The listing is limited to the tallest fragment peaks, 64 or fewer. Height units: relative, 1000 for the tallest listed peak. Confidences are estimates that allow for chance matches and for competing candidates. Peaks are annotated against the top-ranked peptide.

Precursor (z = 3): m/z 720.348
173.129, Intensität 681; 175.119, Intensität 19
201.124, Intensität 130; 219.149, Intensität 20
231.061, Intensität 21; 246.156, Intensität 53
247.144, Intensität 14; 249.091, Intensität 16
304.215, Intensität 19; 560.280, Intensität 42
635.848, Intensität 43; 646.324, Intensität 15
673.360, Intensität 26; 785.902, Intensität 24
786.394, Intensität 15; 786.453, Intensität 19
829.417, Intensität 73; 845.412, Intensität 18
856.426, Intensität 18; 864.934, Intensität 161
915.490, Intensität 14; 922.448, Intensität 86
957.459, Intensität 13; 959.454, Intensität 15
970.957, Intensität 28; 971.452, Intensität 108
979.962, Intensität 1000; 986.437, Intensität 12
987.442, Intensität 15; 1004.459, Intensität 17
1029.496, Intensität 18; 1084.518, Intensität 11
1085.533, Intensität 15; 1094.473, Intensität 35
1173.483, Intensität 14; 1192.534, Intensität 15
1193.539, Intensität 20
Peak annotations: 175.119 = y1, 246.156 = y2, 560.280 = y5, 673.360 = y6, 786.453 = y7, 915.490 = y8, 635.848 = y11²⁺, 785.902 = y14²⁺, 829.417 = y15²⁺, 864.934 = y16²⁺, 922.448 = y17²⁺, 979.962 = y18²⁺, 1029.496 = y19²⁺, 201.124 = b2, 856.426 = y16-NH3²⁺, 970.957 = y18-H2O²⁺, 971.452 = y18-NH3²⁺, 173.129 = a2, 231.061 = N(deam)D internal
Top hit: TVN(deam)DASQGDRQAELINAEAR, firm
PTMs: deamidation on N3
Calculated monoisotopic mass: 2158.0251 Da
Share of listed intensity explained: 90%
Bonds covered: 13 of 19
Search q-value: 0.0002

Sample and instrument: Species: Synechocystis sp. PCC 6803 substr. GT-I. Sample conditions: strain: PCC 6803 substrain GT-I; material: cells; medium: BG-11; setting: turbidostat photobioreactor, artificial day-night light regime, 7% CO2. The protein sample was treated with trypsin for digestion. Fragmentation was carried out by HCD, with Q Exactive HF as the instrument.